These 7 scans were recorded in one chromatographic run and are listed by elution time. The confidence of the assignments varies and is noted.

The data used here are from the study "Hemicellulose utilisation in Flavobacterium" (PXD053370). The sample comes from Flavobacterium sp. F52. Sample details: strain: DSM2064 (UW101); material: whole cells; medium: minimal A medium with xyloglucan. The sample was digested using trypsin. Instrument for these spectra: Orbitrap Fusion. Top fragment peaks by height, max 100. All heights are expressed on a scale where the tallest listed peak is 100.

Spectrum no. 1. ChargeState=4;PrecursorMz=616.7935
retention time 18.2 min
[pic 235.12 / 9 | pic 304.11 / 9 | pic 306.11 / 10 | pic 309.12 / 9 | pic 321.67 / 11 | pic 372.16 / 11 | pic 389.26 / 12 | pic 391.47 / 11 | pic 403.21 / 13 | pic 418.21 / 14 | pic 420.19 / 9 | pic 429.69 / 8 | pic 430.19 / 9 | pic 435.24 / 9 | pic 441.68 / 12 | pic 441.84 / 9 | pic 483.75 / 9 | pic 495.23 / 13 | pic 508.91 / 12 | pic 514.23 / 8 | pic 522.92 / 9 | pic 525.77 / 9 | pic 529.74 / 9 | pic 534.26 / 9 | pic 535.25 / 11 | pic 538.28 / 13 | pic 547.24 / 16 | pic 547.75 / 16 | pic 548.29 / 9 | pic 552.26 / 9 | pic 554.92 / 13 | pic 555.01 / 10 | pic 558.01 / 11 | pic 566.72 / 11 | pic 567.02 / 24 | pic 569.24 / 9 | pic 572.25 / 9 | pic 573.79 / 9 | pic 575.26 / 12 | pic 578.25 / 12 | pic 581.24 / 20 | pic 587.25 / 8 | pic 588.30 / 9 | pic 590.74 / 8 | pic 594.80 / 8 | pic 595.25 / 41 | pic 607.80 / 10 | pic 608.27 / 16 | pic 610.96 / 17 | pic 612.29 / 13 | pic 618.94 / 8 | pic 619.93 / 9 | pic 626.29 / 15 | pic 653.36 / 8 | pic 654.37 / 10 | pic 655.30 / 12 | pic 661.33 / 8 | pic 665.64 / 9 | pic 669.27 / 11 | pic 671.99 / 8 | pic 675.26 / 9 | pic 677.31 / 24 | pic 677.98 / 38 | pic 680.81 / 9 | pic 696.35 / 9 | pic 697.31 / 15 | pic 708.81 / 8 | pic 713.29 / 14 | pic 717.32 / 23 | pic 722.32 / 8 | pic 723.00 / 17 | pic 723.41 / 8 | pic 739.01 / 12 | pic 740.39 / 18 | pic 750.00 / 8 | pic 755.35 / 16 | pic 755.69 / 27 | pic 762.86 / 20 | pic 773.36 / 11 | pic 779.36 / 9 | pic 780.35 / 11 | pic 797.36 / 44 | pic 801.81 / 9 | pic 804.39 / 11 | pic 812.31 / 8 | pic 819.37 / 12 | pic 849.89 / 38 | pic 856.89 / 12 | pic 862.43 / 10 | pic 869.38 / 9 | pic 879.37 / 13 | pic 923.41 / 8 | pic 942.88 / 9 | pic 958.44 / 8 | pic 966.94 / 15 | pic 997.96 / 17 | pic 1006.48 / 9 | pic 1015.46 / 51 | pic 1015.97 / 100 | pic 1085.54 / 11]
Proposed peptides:
- SLPHPAYSSNTHVSDMSTYNKK - 0.99
Elemental formula: C106H162N30O36S
Ion assignments: y3 at 389.26, y5 at 653.36, y6 at 740.39, y13++ at 762.86, y13+++ at 508.91, y15++ at 849.89, y17++ at 966.94, y18++ at 1015.46, y18+++ at 677.31, y19+++ at 723.00, y20+++ at 755.35, b4 at 435.24, b13++ at 696.35, b15++ at 797.36, b21+++ at 773.36, y12-NH3++ at 697.31, y17-NH3++ at 958.44, b8-H2O++ at 418.21, p-H2O++++ at 612.29, int. PHPA at 403.21, y20+++ 13C at 755.69, y18++ 13C at 1015.97

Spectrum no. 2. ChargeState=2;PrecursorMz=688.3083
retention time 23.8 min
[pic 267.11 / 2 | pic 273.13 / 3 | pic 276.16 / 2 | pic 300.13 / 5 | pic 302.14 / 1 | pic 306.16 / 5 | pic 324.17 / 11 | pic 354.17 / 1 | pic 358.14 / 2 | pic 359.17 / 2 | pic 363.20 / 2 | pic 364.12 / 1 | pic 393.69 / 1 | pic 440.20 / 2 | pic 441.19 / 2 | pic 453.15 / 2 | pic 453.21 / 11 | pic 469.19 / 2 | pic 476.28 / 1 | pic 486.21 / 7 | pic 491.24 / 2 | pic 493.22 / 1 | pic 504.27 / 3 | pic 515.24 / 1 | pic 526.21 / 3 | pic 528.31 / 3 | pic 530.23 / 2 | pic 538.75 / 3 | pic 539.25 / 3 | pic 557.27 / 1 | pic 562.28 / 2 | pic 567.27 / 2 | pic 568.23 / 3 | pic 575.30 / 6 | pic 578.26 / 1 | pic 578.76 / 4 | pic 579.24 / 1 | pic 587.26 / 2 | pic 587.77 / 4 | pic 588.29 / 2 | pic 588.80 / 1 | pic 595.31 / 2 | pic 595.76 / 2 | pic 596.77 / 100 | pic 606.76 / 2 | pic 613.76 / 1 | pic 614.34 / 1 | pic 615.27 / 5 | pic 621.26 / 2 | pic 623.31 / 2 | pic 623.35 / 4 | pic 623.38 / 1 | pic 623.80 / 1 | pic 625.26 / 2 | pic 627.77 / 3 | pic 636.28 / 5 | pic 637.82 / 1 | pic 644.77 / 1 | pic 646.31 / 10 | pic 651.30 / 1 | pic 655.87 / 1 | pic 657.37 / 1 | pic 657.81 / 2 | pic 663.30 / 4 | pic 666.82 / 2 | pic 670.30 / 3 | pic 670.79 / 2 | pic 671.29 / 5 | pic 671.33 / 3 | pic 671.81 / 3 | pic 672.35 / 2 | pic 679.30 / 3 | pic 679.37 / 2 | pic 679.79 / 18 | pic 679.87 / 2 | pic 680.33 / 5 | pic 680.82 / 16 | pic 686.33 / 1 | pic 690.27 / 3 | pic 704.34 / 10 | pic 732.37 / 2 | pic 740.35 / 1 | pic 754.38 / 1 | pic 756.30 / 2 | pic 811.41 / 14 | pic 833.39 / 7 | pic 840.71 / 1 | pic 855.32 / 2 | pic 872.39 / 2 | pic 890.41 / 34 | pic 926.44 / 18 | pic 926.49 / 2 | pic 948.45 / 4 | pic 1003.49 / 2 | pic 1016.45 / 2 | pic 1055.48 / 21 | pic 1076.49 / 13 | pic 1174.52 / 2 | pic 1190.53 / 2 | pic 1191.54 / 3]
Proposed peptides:
- NANWGEEADLEK - 0.99
Elemental formula: C58H86N16O23
Ion assignments: y2 at 276.16, y4 at 504.27, y5 at 575.30, y6 at 704.34, y7 at 833.39, y8 at 890.41, y9 at 1076.49, y9++ at 538.75, y10 at 1190.53, y10++ at 595.76, b3 at 300.13, b4 at 486.21, y6-H2O at 686.33, y8-H2O at 872.39, y9-NH3++ at 530.23, y10-NH3++ at 587.26, b4-NH3 at 469.19, b5-NH3 at 526.21, b8-NH3 at 855.32, p-H2O++ at 679.30, p-NH3++ at 679.79

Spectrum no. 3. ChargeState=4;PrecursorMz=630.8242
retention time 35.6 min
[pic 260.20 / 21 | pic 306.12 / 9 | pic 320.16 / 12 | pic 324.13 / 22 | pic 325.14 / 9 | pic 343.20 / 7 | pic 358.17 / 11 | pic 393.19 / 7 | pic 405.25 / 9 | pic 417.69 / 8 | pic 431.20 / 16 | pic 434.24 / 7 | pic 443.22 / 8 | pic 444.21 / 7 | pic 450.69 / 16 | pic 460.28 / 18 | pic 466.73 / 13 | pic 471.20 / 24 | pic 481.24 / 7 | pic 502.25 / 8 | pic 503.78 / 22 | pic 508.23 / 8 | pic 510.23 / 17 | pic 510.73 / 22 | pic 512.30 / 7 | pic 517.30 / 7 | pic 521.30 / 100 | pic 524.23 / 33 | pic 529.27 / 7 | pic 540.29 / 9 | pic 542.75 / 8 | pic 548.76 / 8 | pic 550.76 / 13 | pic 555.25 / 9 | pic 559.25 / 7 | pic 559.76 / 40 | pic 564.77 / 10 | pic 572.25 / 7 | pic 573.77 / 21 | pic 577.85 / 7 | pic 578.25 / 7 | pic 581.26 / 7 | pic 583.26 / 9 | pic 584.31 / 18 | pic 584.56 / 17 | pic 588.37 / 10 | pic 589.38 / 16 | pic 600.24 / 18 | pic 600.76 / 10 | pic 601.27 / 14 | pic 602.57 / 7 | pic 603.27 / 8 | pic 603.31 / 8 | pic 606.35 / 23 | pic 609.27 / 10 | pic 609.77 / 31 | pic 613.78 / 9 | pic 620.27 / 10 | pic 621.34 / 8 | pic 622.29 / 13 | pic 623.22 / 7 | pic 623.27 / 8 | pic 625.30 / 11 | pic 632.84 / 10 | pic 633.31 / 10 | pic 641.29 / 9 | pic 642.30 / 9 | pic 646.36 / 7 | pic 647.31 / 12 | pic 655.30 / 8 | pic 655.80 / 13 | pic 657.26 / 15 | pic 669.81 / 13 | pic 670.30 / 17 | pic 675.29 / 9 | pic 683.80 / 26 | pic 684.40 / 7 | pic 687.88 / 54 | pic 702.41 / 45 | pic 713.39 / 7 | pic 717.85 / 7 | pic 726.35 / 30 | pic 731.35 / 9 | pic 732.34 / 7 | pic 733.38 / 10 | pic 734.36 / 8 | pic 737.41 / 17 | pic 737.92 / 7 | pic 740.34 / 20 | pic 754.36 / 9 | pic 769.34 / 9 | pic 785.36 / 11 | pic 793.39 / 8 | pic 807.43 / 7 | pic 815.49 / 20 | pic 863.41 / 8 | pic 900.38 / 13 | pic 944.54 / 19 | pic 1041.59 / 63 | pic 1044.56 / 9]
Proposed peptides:
- DAHFEGKDFVYGLPEINKAEIK - 0.99
Elemental formula: C116H174N28O35; Protein match: N-acetyl-gamma-glutamyl-phosphate reductase (argC, A0A444VZZ2)
Ion assignments: y2 at 260.20, y4 at 460.28, y5 at 588.37, y6 at 702.41, y7 at 815.49, y8 at 944.54, y9 at 1041.59, y9++ at 521.30, y10++ at 577.85, y11++ at 606.35, y12++ at 687.88, y13++ at 737.41, y20++++ at 584.31, b3 at 324.13, b4 at 471.20, b5 at 600.24, b6 at 657.26, b7 at 785.36, b7++ at 393.19, b8 at 900.38, b8++ at 450.69, b9++ at 524.23, b10++ at 573.77, b11++ at 655.30, b12++ at 683.80, b13++ at 740.34, b20+++ at 754.36, y6-H2O at 684.40, y6-NH3++ at 343.20, y9-H2O++ at 512.30, b3-H2O at 306.12, b10-H2O++ at 564.77, b12-NH3++ at 675.29, b13-H2O++ at 731.35, int. VYG at 320.16, y20++++ 13C at 584.56

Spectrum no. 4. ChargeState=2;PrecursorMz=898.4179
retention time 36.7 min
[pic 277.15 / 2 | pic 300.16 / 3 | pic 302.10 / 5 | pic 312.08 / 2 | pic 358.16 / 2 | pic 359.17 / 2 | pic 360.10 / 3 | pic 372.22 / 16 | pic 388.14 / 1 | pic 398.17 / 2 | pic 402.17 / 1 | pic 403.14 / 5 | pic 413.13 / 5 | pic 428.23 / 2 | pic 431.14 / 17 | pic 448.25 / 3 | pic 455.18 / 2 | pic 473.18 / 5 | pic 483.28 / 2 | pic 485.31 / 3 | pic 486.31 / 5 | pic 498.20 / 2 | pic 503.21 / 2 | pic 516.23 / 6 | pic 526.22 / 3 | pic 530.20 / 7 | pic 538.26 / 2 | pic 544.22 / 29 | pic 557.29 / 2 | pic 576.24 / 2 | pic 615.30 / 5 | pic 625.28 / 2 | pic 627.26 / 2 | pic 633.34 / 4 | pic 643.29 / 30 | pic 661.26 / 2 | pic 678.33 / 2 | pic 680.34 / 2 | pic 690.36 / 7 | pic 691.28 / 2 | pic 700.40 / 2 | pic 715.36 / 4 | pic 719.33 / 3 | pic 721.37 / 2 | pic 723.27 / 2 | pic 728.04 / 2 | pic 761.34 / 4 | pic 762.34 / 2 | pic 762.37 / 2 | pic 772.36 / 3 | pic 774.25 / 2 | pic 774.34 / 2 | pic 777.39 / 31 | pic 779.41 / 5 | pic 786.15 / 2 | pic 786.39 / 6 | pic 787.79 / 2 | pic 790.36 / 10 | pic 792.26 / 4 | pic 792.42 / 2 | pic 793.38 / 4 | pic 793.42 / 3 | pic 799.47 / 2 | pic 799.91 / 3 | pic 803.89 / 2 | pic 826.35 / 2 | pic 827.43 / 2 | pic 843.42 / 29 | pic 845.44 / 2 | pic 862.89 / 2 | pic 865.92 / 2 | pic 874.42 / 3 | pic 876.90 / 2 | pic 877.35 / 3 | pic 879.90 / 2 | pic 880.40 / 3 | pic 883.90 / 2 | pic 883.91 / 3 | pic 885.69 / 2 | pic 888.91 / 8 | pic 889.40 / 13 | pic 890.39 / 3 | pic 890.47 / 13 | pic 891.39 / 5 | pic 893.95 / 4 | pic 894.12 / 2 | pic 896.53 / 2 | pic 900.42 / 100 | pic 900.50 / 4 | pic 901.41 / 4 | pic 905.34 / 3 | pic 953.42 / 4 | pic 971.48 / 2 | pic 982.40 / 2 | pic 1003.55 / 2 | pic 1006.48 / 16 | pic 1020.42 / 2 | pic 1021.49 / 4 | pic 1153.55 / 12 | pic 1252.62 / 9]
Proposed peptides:
- ADDEIVFYGADDLPQK - 0.99
Elemental formula: C80H118N18O29
Ion assignments: y3 at 372.22, y4 at 485.31, y6 at 715.36, y7 at 786.39, y8 at 843.42, y9 at 1006.48, y10 at 1153.55, y11 at 1252.62, b3 at 302.10, b4 at 431.14, b5 at 544.22, b6 at 643.29, b7 at 790.36, b8 at 953.42, b4-H2O at 413.13, b5-H2O at 526.22, b6-H2O at 625.28, a4 at 403.14, a5 at 516.23, a6 at 615.30, a7 at 762.37, int. DEI at 358.16, int. DDE at 360.10

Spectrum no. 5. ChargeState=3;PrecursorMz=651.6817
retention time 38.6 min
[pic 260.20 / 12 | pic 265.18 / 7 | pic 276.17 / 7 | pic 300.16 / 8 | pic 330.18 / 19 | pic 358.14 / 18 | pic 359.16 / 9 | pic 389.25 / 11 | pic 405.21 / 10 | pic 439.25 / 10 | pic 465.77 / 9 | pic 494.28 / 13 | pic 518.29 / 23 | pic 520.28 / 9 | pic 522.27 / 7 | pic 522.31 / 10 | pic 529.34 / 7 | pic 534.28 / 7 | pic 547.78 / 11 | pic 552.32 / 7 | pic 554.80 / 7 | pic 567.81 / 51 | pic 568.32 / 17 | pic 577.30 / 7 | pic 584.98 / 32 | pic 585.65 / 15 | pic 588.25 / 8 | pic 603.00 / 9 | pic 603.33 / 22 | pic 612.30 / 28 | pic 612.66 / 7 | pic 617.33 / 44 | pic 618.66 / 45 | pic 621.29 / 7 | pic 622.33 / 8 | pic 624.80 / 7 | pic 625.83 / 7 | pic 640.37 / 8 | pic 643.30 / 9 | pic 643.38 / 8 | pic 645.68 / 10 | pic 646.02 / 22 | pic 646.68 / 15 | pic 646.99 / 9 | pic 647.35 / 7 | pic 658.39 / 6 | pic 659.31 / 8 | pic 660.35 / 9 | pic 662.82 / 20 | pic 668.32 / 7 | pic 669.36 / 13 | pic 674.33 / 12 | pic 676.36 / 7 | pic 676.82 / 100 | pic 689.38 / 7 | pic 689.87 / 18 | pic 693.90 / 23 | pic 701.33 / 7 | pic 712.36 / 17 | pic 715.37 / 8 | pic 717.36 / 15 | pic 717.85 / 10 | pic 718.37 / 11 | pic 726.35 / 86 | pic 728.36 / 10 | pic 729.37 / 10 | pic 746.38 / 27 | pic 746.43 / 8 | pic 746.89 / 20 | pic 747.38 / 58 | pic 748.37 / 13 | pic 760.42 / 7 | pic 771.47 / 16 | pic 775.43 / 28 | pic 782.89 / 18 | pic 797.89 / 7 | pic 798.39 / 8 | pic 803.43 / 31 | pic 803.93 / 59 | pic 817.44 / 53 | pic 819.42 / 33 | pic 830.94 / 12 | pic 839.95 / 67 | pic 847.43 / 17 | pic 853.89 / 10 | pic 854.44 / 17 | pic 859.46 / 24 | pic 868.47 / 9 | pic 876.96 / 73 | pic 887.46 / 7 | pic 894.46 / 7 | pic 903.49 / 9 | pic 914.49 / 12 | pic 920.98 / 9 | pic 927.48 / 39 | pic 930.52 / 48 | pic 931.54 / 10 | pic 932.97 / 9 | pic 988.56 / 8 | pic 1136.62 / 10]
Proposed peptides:
- VTFIDKDFKIEPMELK - 0.99
Elemental formula: C91H145N19O26S
Ion assignments: y2 at 260.20, y3 at 389.25, y4 at 520.28, y5 at 617.33, y6 at 746.38, y7 at 859.46, y8++ at 494.28, y9++ at 567.81, y11++ at 689.38, y12++ at 746.89, y13++ at 803.43, y14++ at 876.96, y14+++ at 584.98, y15++ at 927.48, y15+++ at 618.66, b7 at 819.42, b13++ at 782.89, b14++ at 847.43, y6-H2O at 728.36, y14-NH3++ at 868.47, b3-H2O at 330.18, b11-NH3++ at 660.35, p-H2O+++ at 645.68, p-NH3+++ at 646.02, int. EPM at 358.14, int. FKIE at 518.29, y13++ 13C at 803.93
Likely co-fragmented peptide: FKEYTLASDKLEQLLR (3+), giving b3 at 405.21, y4 at 529.34, y5 at 658.39, y6 at 771.47

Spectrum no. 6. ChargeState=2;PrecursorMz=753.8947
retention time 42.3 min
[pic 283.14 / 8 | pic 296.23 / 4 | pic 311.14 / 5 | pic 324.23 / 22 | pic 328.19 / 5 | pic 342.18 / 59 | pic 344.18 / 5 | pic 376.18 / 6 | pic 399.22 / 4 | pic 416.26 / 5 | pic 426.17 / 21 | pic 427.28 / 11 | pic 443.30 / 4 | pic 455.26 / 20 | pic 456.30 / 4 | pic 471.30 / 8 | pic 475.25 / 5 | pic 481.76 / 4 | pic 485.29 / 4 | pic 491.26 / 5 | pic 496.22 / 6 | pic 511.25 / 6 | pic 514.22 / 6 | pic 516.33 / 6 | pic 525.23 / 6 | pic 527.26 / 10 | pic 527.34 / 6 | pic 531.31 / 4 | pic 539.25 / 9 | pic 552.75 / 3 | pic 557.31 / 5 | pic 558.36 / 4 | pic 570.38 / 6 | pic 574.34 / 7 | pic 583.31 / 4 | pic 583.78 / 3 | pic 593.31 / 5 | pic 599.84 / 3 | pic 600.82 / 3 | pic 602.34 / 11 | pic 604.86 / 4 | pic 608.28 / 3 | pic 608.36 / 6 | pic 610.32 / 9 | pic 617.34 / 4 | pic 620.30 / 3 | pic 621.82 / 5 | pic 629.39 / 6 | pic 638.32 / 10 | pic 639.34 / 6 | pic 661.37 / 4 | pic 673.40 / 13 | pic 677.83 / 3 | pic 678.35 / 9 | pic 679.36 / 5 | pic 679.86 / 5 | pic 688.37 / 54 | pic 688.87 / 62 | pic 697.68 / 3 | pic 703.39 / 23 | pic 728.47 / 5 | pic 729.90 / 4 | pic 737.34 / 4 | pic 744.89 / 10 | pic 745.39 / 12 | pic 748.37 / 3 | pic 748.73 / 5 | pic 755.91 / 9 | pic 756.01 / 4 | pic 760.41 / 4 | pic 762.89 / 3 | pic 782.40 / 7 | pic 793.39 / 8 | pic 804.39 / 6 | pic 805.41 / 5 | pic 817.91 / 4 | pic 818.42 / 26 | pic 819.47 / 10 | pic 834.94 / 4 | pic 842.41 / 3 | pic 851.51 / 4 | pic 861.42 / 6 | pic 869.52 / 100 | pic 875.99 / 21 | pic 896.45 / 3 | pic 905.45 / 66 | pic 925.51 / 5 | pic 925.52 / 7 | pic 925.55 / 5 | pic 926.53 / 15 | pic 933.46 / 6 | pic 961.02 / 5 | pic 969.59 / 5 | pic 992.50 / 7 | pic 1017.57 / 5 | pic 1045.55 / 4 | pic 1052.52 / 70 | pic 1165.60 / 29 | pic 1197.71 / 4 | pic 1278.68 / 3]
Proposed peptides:
- MPLLFSDGMVLQR - 0.65
- MPLIFSDGMVLQR - 0.30
Ion assignments, assuming the first: y3 at 416.26, y6 at 703.39, y7 at 818.42, y8 at 905.45, y9 at 1052.52, y10 at 1165.60, y10++ at 583.31, y11 at 1278.68, y12++ at 688.37, b3 at 342.18, b4 at 455.26, b5 at 602.34, b7 at 804.39, b8 at 861.42, y12-H2O++ at 679.36, y12-NH3++ at 679.86, a4 at 427.28, a5 at 574.34, p-H2O++ at 744.89, p-NH3++ at 745.39, int. PLL at 324.23, int. PLLF at 471.30, y12++ 13C at 688.87

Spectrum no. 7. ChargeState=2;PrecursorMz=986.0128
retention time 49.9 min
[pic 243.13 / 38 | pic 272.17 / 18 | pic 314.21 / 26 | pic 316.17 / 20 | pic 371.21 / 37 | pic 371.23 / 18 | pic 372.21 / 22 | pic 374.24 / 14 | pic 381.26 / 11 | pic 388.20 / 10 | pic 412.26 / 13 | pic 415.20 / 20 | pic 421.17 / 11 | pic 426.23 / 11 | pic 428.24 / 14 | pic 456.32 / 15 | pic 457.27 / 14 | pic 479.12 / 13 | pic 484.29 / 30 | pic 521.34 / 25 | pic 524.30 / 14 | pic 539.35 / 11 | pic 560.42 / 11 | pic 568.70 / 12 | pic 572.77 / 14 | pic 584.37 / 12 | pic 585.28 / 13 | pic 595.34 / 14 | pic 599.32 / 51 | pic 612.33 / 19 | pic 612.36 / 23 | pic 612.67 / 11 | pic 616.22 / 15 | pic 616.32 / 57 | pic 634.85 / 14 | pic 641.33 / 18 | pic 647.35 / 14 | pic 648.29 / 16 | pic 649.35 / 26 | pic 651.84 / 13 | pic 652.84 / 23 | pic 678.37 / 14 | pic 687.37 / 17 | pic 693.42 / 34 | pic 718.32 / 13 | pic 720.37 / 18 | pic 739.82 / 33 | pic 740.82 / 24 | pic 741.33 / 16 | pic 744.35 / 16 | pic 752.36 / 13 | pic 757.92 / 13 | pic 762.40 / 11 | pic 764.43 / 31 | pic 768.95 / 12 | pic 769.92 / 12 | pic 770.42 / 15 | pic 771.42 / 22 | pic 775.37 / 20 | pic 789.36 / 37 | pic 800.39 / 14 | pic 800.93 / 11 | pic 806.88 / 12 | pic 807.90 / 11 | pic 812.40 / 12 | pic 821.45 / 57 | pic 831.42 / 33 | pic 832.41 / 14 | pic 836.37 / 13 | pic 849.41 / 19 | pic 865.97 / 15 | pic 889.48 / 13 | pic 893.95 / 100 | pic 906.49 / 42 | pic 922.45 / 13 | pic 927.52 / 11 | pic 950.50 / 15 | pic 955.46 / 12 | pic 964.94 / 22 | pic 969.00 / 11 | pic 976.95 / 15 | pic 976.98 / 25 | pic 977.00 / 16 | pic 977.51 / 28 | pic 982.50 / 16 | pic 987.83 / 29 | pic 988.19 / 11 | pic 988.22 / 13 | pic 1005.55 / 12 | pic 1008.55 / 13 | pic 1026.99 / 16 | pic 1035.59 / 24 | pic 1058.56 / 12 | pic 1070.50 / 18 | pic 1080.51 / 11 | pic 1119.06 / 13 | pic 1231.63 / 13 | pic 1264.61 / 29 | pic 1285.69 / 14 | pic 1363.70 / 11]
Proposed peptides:
- AIWIDSYSTIGGADFVKK - 0.99
Elemental formula: C92H139N21O27
Ion assignments: y4 at 521.34, y7 at 764.43, y8 at 821.45, y10 at 1035.59, y12 at 1285.69, y15++ at 800.93, y16++ at 893.95, y17++ at 950.50, b3 at 371.21, b4 at 484.29, b5 at 599.32, b7 at 849.41, b12 at 1264.61, b7-H2O at 831.42, p-H2O++ at 977.00, p-NH3++ at 977.51